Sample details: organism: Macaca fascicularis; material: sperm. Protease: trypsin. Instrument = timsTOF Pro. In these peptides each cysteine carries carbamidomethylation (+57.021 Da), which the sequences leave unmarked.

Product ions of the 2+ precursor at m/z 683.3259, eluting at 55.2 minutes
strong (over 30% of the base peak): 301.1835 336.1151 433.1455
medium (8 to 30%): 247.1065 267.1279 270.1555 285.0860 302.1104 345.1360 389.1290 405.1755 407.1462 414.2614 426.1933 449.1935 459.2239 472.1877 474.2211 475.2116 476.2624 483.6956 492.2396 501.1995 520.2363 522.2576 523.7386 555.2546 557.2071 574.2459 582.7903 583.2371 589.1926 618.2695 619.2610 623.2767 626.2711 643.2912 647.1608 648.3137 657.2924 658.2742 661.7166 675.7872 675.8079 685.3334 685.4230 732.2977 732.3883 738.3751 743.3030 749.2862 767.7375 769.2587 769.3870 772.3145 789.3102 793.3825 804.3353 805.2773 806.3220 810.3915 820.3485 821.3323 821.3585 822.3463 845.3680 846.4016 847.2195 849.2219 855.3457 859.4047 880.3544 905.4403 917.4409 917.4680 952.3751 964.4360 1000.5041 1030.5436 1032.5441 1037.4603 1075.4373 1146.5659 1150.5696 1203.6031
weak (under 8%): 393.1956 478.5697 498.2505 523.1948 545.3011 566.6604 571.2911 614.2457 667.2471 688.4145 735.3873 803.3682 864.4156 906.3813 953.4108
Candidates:
* YGDLAN(+0.98)WMIPGK [high]
Mods: deamidation on N6
Formula: C63H92N14O18S
Calculated monoisotopic mass: 1364.6435 Da
Explained intensity: 29%
Bonds covered: 6 of 11
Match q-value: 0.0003
Explained peaks: y3 301.1835, b3 336.1151, y4 414.2614, N(+0.98)WM internal 433.1455, b4 449.1935, y8++ 459.2239, a5 492.2396, b5 520.2363, y5 545.3011, b7-NH3 804.3353, b7 821.3585, y7 846.4016, y8 917.4680, b8 952.3751, y9 1030.5436